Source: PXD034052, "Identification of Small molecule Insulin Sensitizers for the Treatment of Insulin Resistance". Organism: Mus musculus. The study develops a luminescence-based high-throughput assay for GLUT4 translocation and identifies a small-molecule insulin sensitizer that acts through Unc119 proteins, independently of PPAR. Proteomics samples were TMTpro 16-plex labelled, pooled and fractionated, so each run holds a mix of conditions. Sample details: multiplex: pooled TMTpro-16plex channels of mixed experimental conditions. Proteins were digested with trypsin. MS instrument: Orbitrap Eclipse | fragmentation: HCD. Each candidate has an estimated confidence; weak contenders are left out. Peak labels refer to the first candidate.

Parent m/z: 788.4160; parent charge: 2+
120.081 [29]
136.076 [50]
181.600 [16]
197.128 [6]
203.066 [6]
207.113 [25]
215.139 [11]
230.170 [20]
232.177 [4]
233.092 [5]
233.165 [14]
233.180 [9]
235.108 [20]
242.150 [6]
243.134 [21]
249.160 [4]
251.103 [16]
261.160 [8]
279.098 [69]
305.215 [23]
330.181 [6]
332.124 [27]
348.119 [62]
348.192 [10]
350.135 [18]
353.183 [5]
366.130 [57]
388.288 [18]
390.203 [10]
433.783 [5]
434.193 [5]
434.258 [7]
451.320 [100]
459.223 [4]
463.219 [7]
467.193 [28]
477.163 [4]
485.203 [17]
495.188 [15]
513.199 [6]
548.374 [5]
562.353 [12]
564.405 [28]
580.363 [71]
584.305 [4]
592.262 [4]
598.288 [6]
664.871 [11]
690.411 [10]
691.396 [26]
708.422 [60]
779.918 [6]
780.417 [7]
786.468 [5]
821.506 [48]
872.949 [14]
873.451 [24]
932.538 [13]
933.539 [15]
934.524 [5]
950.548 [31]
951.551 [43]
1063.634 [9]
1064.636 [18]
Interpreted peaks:
451.320	y1 +K(+304.21)
580.363	y2 +E
708.422	y3 +Q
821.506	y4 +L
950.548	y5 +E
1063.634	y6 +I
279.098	b2 +YD
366.130	b3 +S
513.199	b4 +F
562.353	y2-H2O
690.411	y3-H2O
691.396	y3-NH3
932.538	y5-H2O
348.119	b3-H2O
495.188	b4-H2O
251.103	a2
485.203	a4
203.066	internal DS
207.113	internal SF-CO
215.139	internal IE-CO
233.165	internal FI-CO
235.108	internal SF
242.150	internal LQ
243.134	internal IE
261.160	internal FI
330.181	internal SFI-H2O
332.124	internal DSF-H2O
348.192	internal SFI
350.135	internal DSF
390.203	internal FIE
463.219	internal DSFI
120.081	imm. F
136.076	imm. Y
305.215	intact tag
933.539	y5-H2O M+1
Possible peptides:
1. YDSFIELQEK(+304.21) (high, 99%)
Monoisotopic mass: 1574.8153 Da
Error: +1.4 ppm
Bonds covered: 8 of 9
From protein: Phenylalanine--tRNA ligase beta subunit (Farsb, Q9WUA2)
Precursor neutral mass: 1574.817 Da
Order taken from the database: Y1-D2